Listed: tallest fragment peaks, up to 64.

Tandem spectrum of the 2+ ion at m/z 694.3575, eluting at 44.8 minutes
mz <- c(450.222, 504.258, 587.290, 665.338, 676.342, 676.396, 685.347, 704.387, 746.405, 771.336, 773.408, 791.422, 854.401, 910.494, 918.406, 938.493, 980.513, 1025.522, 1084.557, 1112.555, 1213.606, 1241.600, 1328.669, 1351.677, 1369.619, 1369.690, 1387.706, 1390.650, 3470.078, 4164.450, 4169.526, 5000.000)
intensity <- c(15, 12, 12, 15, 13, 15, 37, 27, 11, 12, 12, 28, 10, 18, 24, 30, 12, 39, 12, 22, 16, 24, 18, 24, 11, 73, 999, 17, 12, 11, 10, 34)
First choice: RPFGFVSFSSEK (prob. 0.99)
Theoretical neutral mass: 1386.6932 Da | Intensity explained: 80% | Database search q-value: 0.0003
Peak labels:
| m/z | ion |
|---|---|
| 450.222 | y4 |
| 704.387 | b6 |
| 791.422 | b7 |
| 938.493 | b8 |
| 1025.522 | b9 |
| 1112.555 | b10 |
| 1241.600 | b11 |
| 773.408 | b7-H2O |
| 504.258 | b9-H2O 2+ |
| 676.396 | a6 |
| 910.494 | a8 |
| 1084.557 | a10 |
| 1213.606 | a11 |
| 685.347 | precursor-H2O 2+ |
| 1387.706 | precursor |

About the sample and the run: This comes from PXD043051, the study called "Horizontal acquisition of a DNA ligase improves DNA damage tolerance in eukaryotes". Organism(s): Adineta vaga. Recorded for this sample: material: whole animal soluble protein extract. The sample was digested using trypsin. Data were collected on timsTOF Pro.